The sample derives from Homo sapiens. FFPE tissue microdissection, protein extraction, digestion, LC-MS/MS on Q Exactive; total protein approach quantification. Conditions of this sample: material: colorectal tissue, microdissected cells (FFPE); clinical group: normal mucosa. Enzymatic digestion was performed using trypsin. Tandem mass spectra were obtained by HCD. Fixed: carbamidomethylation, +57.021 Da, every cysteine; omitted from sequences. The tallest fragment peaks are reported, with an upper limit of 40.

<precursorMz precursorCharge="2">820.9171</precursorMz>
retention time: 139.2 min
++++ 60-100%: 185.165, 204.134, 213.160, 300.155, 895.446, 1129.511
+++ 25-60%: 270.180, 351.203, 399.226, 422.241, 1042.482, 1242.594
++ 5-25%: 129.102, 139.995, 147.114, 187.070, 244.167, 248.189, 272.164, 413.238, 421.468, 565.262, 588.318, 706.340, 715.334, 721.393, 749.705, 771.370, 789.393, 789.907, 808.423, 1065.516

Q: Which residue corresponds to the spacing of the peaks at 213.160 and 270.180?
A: The match is glycine (G): gap 57.020, residue mass 57.021.

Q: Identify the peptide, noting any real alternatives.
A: VLGELSM[Oxidation]SSGELAFGK (confident)

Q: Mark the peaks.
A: a2 185.165, b2 213.160, y11 1129.511, LGE internal 300.155, y9 895.446, y2 204.134, b4 399.226, y3 351.203, y4 422.241, b3 270.180, y10 1042.482, y12 1242.594, LGEL internal 413.238, y1 147.114, y11-64 1065.516, y1-18 129.102, GE internal 187.070, y8 808.423, y15^2 771.370, y11^2 565.262, y7 721.393

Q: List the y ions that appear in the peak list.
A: y1, y2, y3, y4, y7, y8, y9, y10, y11, y12 and y15.

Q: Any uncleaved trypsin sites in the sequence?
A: Zero.

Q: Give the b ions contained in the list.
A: b2, b3 and b4.